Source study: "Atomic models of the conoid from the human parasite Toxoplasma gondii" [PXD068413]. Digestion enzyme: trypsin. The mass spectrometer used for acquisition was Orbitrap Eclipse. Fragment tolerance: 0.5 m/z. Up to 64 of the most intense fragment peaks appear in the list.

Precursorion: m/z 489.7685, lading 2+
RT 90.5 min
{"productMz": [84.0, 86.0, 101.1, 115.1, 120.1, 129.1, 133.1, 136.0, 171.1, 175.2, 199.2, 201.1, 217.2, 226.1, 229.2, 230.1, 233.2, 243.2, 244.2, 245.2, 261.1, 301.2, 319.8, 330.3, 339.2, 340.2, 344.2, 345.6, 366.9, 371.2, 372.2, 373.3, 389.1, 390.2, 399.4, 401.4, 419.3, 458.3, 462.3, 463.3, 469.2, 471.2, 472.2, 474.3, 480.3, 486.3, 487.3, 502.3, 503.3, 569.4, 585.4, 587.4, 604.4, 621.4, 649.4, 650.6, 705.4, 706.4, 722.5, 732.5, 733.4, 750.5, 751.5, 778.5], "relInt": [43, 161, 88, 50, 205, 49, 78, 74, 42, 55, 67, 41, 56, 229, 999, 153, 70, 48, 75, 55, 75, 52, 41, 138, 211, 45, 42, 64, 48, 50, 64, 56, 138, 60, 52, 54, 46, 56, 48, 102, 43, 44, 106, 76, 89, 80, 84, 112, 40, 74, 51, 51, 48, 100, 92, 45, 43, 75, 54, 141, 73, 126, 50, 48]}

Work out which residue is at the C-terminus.
Leucine or isoleucine (L/I).

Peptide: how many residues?
It has 8 residues.

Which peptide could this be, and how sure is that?
YPQLFTPL - fairly confident

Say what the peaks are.
86.0: imm. L/I
120.1: imm. F
229.2: y2
233.2: a2
243.2: b2-18
261.1: b2
330.3: y3
371.2: b3-18
372.2: b3-17
389.1: b3
502.3: b4
503.3: b4 13C
621.4: a5
649.4: b5
650.6: b5 13C
732.5: b6-18
750.5: b6
751.5: b6 13C